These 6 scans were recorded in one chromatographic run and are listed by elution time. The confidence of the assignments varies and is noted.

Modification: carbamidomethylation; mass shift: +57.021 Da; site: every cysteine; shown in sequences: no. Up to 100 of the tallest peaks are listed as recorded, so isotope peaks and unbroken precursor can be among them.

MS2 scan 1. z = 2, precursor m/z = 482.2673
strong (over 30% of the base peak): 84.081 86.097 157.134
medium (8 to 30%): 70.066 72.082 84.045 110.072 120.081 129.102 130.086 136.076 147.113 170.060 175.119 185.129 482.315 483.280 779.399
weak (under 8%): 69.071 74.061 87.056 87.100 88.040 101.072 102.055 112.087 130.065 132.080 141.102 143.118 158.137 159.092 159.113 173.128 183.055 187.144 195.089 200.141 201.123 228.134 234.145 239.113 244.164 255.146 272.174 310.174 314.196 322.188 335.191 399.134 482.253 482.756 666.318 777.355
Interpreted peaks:
147.11	y1
310.17	y2
666.32	y5
779.40	y6
185.13	b2
129.10	y1-18
130.09	y1-17
157.13	a2
228.13	internal IN
84.05	immonium Q-17
84.08	immonium K-17
86.10	immonium L/I
87.06	immonium N
101.07	immonium Q
136.08	immonium Y
87.10	immonium L/I iso1
158.14	a2 iso1
Best hit: AIINNQYK
Conf.: 65%

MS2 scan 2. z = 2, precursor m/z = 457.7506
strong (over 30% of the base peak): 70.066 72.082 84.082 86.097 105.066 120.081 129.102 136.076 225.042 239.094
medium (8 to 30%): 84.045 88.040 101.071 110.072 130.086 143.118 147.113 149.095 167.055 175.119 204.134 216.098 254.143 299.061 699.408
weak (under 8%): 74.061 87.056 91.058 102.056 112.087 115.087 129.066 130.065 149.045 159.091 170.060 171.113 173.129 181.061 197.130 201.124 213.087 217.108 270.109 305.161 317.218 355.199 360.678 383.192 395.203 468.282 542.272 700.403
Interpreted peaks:
147.11	y1
204.13	y2
317.22	y3
699.41	y7
216.10	b2
129.10	y1-18
130.09	y1-17
270.11	internal GPD
383.19	internal GPDL
70.07	immonium P
84.05	immonium Q-17
84.08	immonium K-17
86.10	immonium L/I
88.04	immonium D
101.07	immonium Q
Best hit: SQGPDLLGK
Conf.: 35%

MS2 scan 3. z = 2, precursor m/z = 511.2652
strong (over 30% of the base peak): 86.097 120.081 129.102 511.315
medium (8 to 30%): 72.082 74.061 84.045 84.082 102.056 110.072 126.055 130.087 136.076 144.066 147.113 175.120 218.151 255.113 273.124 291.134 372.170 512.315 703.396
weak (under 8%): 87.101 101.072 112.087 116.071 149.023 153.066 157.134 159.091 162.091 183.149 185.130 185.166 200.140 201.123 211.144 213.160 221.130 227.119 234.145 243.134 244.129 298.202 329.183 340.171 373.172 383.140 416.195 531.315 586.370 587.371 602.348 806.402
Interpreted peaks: no ion series assigned
Best hit: none found

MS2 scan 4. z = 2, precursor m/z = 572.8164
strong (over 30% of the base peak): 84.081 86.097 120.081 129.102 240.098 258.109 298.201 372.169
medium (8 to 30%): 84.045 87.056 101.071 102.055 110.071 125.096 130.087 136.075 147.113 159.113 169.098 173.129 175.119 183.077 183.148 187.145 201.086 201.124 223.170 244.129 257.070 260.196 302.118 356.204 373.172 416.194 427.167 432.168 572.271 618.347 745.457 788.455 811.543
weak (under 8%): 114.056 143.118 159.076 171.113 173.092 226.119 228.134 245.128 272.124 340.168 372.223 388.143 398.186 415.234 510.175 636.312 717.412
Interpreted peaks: no ion series assigned
Best hit: none found

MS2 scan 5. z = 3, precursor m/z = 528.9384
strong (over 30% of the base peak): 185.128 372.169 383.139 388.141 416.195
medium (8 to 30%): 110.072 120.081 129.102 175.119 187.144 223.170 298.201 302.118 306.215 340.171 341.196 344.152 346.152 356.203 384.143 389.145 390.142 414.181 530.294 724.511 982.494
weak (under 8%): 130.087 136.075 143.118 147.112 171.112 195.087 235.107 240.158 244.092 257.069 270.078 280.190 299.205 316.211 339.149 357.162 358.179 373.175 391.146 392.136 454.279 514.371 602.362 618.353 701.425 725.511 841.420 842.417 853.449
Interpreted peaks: no ion series assigned
Best hit: none found

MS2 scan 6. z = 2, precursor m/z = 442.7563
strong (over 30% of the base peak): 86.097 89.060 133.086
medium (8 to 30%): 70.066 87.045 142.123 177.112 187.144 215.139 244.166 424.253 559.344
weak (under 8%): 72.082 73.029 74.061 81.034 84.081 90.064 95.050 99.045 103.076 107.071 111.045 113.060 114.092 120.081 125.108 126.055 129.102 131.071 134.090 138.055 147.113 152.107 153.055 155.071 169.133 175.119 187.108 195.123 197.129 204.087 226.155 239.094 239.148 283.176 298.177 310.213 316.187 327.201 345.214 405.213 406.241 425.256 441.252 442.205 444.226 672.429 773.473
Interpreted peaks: no ion series assigned
Best hit: unidentified

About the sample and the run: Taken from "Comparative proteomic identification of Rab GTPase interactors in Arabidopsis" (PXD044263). Taxonomy: Arabidopsis thaliana. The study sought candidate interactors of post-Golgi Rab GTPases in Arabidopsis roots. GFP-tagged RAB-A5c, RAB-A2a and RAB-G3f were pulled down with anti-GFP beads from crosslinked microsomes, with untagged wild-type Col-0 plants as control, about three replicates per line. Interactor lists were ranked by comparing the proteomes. Protein cleavage by trypsin. Data were collected on Q Exactive.